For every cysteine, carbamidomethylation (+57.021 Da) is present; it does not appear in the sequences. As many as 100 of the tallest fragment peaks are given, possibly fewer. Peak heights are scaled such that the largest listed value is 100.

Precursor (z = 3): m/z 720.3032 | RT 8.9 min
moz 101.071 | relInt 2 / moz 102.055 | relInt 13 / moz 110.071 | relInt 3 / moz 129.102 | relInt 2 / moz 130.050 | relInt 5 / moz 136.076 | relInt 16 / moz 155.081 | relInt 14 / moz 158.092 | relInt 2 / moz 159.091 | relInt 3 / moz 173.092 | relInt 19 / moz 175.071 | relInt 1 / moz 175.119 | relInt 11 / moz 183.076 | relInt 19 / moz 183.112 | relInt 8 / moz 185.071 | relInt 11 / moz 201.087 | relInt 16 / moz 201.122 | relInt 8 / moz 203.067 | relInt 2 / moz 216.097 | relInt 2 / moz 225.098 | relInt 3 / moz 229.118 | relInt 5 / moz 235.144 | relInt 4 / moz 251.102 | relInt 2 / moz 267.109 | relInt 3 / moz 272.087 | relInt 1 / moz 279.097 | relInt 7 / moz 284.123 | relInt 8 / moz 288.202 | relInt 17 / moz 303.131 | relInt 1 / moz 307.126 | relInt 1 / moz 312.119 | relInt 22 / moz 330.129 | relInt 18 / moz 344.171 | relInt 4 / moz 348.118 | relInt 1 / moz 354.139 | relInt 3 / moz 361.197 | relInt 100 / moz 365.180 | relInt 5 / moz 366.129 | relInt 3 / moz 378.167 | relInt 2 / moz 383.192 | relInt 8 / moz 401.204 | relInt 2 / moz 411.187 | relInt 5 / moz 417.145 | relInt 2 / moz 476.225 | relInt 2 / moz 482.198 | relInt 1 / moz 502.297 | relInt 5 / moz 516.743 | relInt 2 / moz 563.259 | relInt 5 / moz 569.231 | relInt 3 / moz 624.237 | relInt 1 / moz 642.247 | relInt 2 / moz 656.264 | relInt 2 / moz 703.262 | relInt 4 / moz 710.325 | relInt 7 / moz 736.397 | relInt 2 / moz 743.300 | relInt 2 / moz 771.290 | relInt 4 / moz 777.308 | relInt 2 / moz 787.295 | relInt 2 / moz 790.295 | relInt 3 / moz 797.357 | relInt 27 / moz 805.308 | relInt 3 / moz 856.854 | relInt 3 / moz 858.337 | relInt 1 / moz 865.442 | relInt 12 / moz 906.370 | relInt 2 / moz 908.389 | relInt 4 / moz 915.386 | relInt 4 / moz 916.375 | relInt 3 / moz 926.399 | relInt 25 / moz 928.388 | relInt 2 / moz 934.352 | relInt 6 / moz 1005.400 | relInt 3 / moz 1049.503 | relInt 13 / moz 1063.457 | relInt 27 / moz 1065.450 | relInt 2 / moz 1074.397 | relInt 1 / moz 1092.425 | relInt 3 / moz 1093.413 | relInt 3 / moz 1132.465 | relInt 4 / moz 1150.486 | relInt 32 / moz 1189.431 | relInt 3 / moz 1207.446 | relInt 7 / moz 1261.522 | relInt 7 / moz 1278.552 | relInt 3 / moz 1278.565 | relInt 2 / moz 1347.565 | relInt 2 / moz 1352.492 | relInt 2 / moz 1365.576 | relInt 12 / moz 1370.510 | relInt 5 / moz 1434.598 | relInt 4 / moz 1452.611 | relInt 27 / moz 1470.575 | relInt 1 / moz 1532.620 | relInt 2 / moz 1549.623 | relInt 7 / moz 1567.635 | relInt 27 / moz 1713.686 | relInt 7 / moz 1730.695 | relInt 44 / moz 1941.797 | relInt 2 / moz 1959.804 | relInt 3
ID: EAEVYDSSQSHESFSDWR
Match confidence: 99%
PTMs: none
Theoretical neutral mass: 2157.8876 Da
Precursor mass error: +0.1 ppm
Measured neutral mass: 2157.888 Da
Annotation:
ion	m/z
y1	175.119
y2	361.197
y3	476.225
y4	563.259
y5	710.325
y6	797.357
y7	926.399
y8	1063.457
y9	1150.486
y10	1278.552
y11	1365.576
y12	1452.611
y13	1567.635
y14	1730.695
y15^2	915.386
b2	201.087
b3	330.129
y1-17	158.092
y2-17	344.171
y7-18	908.389
y10-17	1261.522
y11-18	1347.565
y12-18	1434.598
y13-18	1549.623
y14-17	1713.686
y14-18^2	856.854
y16-17	1941.797
b2-18	183.076
b3-18	312.119
b4-18	411.187
a1	102.055
a2	173.092
int. SS	175.071
int. EV-28	201.122
int. DS	203.067
int. SQ	216.097
int. SH	225.098
int. EV	229.118
int. YD-28	251.102
int. HE	267.109
int. YD	279.097
int. SSQ	303.131
int. YDS-18	348.118
int. SHE	354.139
int. YDS	366.129
int. VYD	378.167
int. QSHE	482.198
immonium Q	101.071
immonium H	110.071
immonium Y	136.076
immonium W	159.091

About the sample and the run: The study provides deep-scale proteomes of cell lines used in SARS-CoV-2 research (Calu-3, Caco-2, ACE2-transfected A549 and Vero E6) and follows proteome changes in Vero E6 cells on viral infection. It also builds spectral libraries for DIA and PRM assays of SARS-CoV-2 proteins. The digest was prepared with trypsin. For these measurements the instrument was Orbitrap Fusion Lumos.